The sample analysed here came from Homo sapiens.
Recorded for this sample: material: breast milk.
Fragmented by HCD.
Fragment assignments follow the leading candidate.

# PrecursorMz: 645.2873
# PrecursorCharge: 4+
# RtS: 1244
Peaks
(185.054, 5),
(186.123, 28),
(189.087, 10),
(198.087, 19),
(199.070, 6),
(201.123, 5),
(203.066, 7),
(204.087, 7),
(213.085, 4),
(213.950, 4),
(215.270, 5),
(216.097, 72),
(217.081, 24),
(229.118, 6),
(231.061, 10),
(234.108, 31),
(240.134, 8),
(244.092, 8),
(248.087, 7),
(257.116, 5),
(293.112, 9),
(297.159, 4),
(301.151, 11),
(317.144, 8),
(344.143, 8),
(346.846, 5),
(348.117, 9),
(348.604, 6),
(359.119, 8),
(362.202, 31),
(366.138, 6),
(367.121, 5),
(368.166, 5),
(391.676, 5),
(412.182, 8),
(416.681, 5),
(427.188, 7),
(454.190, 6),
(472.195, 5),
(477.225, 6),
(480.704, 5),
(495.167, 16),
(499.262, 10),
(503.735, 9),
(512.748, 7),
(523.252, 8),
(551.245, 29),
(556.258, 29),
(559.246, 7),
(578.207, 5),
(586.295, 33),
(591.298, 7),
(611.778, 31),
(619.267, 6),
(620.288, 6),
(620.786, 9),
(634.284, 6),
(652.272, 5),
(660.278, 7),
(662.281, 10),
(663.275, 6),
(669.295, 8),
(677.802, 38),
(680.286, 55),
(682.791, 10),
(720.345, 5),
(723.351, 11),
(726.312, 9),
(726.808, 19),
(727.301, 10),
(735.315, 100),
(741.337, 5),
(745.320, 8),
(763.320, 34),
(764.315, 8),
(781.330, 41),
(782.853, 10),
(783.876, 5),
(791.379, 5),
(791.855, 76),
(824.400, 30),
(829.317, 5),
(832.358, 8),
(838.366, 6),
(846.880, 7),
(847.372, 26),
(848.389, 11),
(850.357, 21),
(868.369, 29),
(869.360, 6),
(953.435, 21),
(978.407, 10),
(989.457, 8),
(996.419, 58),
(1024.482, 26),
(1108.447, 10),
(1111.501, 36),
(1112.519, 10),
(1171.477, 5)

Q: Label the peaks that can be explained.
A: y(2) at 234.108; y(3) at 362.202; y(4) at 499.262; y(5) at 586.295; y(6) at 723.351; y(7) at 824.400; y(8) at 953.435; y(8)++ at 477.225; y(9) at 1024.482; y(9)++ at 512.748; y(10) at 1111.501; y(10)++ at 556.258; y(11)++ at 620.288; y(12)++ at 677.802; y(13)++ at 735.315; y(14)++ at 791.855; b(2) at 186.123; b(3) at 301.151; b(5) at 551.245; b(6) at 680.286; b(7) at 781.330; b(8) at 868.369; b(9) at 996.419; y(2)-H2O at 216.097; y(2)-NH3 at 217.081; y(9)-H2O++ at 503.735; y(11)-NH3++ at 611.778; y(12)-NH3++ at 669.295; y(13)-H2O++ at 726.312; y(13)-NH3++ at 726.808; y(14)-H2O++ at 782.853; y(15)-H2O++ at 846.880; y(15)-NH3++ at 847.372; b(6)-H2O at 662.281; b(7)-H2O at 763.320; b(7)-NH3 at 764.315; b(8)-H2O at 850.357; b(9)-H2O at 978.407; b(16)-NH3++ at 869.360; a(5) at 523.252; int. DS-H2O at 185.054; int. TS at 189.087; int. LD-CO at 201.123; int. DS at 203.066; int. LD at 229.118; int. DD at 231.061; int. DQ at 244.092; int. YE at 293.112; int. TSQ at 317.144; int. LDD at 344.143; int. DDQ at 359.119; int. DSYE at 495.167

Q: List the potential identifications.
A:
1. GKDSYETSQLDDQSAETHSHKQS (99%)

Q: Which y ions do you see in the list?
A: y2, y3, y4, y5, y6, y7, y8, y9, y10, y11, y12, y13 and y14.

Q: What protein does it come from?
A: Osteopontin (SPP1, P10451), residues 221 to 243.